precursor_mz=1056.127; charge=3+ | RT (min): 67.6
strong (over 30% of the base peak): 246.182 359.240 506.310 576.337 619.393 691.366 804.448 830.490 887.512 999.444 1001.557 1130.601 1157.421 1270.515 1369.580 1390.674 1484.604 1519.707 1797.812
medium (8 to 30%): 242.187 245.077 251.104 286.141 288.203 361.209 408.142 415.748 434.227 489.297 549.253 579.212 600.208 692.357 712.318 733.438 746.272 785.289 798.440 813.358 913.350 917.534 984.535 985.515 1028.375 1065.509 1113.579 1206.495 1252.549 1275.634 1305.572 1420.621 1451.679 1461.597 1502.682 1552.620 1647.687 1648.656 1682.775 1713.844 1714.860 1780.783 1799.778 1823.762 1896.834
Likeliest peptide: [Acetyl]-ASM[Oxidation]DHNAQDELVDYEDDENILDSKDVK - high, 99%
Modified residues: acetylation on the N-terminus and oxidation on M3; Explained intensity: 46%; Backbone bonds with an ion: 18 of 26; Protein match: RNA helicase (PF3D7_0209800, Q9TY94); Species: Plasmodium falciparum; Neutral mass: 3165.359 Da
Annotation: 246.182 is y2, 361.209 is y3, 489.297 is y4, 576.337 is y5, 691.366 is y6, 804.448 is y7, 917.534 is y8, 1275.634 is y11, 1390.674 is y12, 1519.707 is y13, 1682.775 is y14, 1797.812 is y15, 600.208 is b5, 785.289 is b7, 913.350 is b8, 1028.375 is b9, 1157.421 is b10, 579.212 is b10^2, 1270.515 is b11, 1369.580 is b12, 1484.604 is b13, 1647.687 is b14, 1502.682 is y13-17, 1780.783 is y15-17, 1305.572 is b12-64, 245.077 is DE internal, 408.142 is DYE internal

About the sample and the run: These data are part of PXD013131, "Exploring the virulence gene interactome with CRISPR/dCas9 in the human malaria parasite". The biological material was derived from Plasmodium falciparum 3D7. Sample details: strain: 3D7. The proteins were cleaved with trypsin. For these measurements the instrument was Q Exactive HF-X and fragmentation was done by HCD.